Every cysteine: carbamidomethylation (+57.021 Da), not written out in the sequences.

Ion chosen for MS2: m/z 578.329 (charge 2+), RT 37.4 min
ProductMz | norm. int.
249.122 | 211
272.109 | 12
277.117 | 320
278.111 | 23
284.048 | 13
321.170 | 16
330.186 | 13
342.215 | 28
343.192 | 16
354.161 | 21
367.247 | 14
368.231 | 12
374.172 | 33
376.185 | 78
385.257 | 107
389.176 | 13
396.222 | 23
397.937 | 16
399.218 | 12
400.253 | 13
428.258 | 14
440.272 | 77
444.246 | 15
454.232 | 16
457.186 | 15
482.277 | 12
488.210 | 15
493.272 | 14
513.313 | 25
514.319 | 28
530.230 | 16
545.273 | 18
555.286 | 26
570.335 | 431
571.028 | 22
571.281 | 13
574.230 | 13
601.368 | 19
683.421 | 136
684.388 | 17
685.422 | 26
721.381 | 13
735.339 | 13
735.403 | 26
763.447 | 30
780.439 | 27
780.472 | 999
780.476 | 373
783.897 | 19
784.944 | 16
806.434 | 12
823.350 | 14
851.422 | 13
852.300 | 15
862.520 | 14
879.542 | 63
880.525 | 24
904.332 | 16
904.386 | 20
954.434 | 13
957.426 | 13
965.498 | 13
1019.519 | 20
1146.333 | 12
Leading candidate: FEVPIGQPIR (secure, 99%)
Modifications: none | Molecular formula: C54H86N14O14 | Explained intensity: 69% | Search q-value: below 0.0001 | Species: Caulobacter vibrioides | Observed mass: 1154.643 Da
Peak labels: 385.257 is y3; 513.313 is y4; 570.335 is y5; 683.421 is y6; 342.215 is y6^2+; 780.472 is y7; 879.542 is y8; 440.272 is y8^2+; 277.117 is b2; 376.185 is b3; 367.247 is y3-H2O; 368.231 is y3-NH3; 763.447 is y7-NH3; 862.520 is y8-NH3; 851.422 is b8-NH3; 249.122 is a2; 396.222 is internal-PIGQ

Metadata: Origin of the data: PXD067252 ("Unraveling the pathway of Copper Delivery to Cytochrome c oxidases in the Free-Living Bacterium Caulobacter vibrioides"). Derived from Caulobacter vibrioides NA1000. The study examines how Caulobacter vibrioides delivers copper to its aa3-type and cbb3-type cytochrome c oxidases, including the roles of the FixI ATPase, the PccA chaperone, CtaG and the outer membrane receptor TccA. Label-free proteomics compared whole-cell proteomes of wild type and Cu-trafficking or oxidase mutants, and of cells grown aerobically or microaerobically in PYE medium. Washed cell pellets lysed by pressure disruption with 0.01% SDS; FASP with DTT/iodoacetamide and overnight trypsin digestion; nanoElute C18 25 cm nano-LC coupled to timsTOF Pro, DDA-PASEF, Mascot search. Conditions of this sample: strain: NA1000; material: whole cells. Digest: trypsin. The data come from timsTOF Pro.